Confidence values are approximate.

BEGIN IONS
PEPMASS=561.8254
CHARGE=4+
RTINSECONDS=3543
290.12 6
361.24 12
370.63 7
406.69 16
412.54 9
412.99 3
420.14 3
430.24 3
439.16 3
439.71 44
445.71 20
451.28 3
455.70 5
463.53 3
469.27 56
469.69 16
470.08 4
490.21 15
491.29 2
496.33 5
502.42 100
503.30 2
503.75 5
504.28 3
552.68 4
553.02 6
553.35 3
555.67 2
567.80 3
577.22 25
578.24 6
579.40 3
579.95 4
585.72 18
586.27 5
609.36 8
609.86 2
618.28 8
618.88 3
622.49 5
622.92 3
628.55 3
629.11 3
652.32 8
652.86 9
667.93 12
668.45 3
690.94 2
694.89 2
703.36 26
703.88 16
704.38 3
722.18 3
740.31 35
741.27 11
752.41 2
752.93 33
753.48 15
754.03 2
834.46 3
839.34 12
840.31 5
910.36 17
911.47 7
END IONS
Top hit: (+304.21)-K(+304.21)LGVQTVAVYSEADR (confidence 0.99)
Modifications: a TMTpro tag on the N-terminus and a TMTpro tag on K1
Elemental formula: C87[13C]14H168N22[15N]4O30
Theoretical neutral mass: 2243.2771 Da
Mass error: -2.0 ppm
Matched intensity: 34%
Cleavages seen: 7 of 14
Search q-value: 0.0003
Species: Homo sapiens
Precursor neutral mass: 2243.272 Da
Assignments:
m/z 290.12: y(2)
m/z 361.24: y(3)
m/z 420.14: y(7)^2
m/z 455.70: y(8)^2
m/z 490.21: y(4)
m/z 491.29: y(4) M+1
m/z 577.22: y(5)
m/z 578.24: y(5) M+1
m/z 667.93: b(7)^2
m/z 703.36: b(8)^2
m/z 740.31: y(6)
m/z 741.27: y(6) M+1
m/z 752.93: b(9)^2
m/z 834.46: b(10)^2
m/z 839.34: y(7)
m/z 840.31: y(7) M+1
m/z 910.36: y(8)
m/z 911.47: y(8) M+1

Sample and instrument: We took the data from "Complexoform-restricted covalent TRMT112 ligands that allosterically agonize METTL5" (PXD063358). Material from Homo sapiens was analysed. The sample: strain: Ramos; material: cells; extract: streptavidin enrichment of probe-labelled proteins (protein-directed ABPP); method: TMT multiplex, MS3, Orbitrap; multiplexed conditions: DMSO or competitors FWG-1A, FWG-1B, FWG-2A, FWG-2B (50 µM, 3 h) followed by alkyne probes FWG-3A, FWG-3B, FWG-4A, FWG-4B (10 µM, 1 h); fraction: 09. enzyme=trypsin. Frag. method: CID. The fragment scans are low resolution (about ±0.5 m/z).